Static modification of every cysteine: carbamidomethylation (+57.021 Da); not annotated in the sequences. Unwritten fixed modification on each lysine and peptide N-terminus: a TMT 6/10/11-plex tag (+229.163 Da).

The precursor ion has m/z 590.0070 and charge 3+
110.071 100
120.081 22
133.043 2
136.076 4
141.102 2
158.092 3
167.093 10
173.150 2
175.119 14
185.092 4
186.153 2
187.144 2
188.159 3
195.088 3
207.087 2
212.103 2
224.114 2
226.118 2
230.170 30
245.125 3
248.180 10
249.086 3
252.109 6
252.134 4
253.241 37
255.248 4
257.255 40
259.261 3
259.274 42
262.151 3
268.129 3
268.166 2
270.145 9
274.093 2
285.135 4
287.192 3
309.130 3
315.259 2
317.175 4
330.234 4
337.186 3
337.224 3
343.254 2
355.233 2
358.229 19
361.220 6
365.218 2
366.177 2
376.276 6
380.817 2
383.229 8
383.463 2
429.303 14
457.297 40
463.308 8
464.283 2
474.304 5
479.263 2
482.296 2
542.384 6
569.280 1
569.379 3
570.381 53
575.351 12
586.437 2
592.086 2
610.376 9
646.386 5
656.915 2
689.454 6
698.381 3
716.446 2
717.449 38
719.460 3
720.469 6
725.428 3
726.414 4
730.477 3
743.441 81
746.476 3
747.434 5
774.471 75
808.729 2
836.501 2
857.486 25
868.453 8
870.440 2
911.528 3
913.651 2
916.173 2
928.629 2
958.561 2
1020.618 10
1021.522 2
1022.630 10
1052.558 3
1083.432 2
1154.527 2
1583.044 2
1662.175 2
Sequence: GAVLFGHNPATIVSR
Confidence: 0.99
Runners-up: -
Calculated mass: 1766.9994 Da | Precursor mass error: -0.2 ppm | Share of listed intensity explained: 67% | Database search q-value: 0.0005 | Protein: Uncharacterized protein (MGAL_10B064854, A0A8B6CSW2) | Protein positions: 448-462 | Species: Mytilus galloprovincialis | Precursor neutral mass: 1766.999 Da | Order not shown by the fragments: none
Fragment matches: immonium H = 110.07; immonium F = 120.08; y1-NH3 = 158.09; int GH-CO = 167.09; y1 = 175.12; int GH = 195.09; int NP = 212.10; int HN-CO = 224.11; whole tag = 230.17; y2-NH3 = 245.13; int HN = 252.11; int PAT-H2O = 252.13; y2 = 262.15; int PAT = 270.15; b1 = 287.19; int GHN = 309.13; a2 = 330.23; b2 = 358.23; y3 = 361.22; int PATI = 383.23; a3 = 429.30; b3 = 457.30; y4 = 474.30; int PATIV = 482.30; a4 = 542.38; b4 = 570.38; y5 = 575.35; y6 = 646.39; a5 = 689.45; b5 = 717.45; y7-H2O = 725.43; y7-NH3 = 726.41; y7 = 743.44; a6 = 746.48; b6 = 774.47; y8 = 857.49; b7 = 911.53

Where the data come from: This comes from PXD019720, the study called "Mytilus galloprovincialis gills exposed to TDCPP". The origin of the sample is Mytilus galloprovincialis. Gill proteins extracted in urea/thiourea/CHAPS, pooled (4 gills), acetone-precipitated, reduced, alkylated, trypsin-digested, TMT6plex-labelled, high-pH reversed-phase fractionated (8 fractions); nanoLC-MS/MS on an LTQ Orbitrap Elite. Sample conditions: run type: fraction series; material: gills; mixed conditions: control, solvent control (acetone) and TDCPP 10 µg/L at 7 and 28 days; extract: high pH reversed-phase peptide fraction; fraction: fraction 8. Protein cleavage by trypsin. Recorded on LTQ Orbitrap Elite.